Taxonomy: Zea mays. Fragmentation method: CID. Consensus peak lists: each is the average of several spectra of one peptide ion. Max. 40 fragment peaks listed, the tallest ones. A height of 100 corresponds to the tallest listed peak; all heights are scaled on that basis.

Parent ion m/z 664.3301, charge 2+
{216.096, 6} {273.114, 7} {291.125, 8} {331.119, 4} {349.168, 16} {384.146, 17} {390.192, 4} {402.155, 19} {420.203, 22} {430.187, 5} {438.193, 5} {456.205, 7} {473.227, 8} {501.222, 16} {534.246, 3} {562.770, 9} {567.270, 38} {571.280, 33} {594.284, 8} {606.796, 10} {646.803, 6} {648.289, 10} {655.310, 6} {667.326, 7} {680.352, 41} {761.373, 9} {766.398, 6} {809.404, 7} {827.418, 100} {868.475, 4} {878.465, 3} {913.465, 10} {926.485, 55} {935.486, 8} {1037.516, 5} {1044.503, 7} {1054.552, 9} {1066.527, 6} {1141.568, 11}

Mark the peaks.
349.168 = y3 | 420.203 = y4 | 567.270 = y5 | 680.352 = y6 | 827.418 = y7 | 926.485 = y8 | 1054.552 = y9 | 1141.568 = y10 | 402.155 = b4 | 501.222 = b5 | 648.289 = b6 | 761.373 = b7 | 809.404 = y7-H2O | 1037.516 = y9-NH3 | 384.146 = b4-H2O | 473.227 = a5 | 655.310 = precursor-H2O^2 | 216.096 = internal-SQ | 331.119 = internal-DSQ | 430.187 = internal-DSQV

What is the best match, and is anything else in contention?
{"ADSQVFLFAN(+0.98)SK": "confident, 99%"}

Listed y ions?
y3, y4, y5, y6, y7, y8, y9 and y10.

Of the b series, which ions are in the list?
b4, b5, b6 and b7.

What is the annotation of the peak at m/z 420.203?
What appears at m/z 420.203 is y4, namely the last 4 residues (ANSK), charge 1+.

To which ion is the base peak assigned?
The ion y7 gives the peak at m/z 827.418; it corresponds to the last 7 residues (FLFANSK), charge 1+.